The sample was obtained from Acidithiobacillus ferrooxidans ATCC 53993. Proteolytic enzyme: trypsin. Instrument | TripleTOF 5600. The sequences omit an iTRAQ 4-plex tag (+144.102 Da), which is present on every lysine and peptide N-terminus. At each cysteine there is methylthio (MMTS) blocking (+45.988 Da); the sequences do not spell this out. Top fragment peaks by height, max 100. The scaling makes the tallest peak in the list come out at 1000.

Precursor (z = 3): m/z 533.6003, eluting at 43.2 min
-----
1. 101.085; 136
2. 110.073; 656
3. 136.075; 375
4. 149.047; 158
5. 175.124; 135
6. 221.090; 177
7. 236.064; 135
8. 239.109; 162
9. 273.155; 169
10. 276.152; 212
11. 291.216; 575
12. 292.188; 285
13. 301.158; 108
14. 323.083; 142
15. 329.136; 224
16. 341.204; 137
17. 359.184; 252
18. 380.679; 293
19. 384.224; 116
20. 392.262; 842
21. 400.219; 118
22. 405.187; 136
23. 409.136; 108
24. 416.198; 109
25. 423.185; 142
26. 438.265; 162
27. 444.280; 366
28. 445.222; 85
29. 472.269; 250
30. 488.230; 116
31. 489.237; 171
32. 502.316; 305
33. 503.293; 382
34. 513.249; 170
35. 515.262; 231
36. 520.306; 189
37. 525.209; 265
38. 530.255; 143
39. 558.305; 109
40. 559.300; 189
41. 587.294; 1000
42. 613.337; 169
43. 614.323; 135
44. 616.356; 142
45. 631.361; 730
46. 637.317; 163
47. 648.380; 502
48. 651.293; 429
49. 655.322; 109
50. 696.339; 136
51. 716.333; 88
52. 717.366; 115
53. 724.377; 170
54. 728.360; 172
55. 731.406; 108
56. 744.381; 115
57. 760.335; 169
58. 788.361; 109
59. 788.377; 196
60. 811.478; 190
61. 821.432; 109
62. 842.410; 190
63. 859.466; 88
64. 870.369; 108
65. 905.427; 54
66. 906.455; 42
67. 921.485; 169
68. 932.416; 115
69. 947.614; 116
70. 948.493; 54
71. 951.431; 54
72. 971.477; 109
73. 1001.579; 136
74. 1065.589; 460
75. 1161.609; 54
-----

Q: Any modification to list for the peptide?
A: Yes. Mods: oxidation on M2.

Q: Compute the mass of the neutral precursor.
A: 1597.779 Da, the result of (m/z minus 1.00728) times 3.

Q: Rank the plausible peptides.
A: MM[Oxidation]LDHYQQTK [95%]

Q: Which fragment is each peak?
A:
* 291.216 = y1
* 392.262 = y2
* 648.380 = y4
* 948.493 = y6
* 276.152 = b1
* 423.185 = b2
* 651.293 = b4
* 788.361 = b5
* 951.431 = b6
* 502.316 = y3-H2O
* 503.293 = y3-NH3
* 631.361 = y4-NH3
* 472.269 = b3-CH4SO
* 110.073 = imm. H
* 136.075 = imm. Y

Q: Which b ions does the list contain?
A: b1, b2, b4, b5 and b6.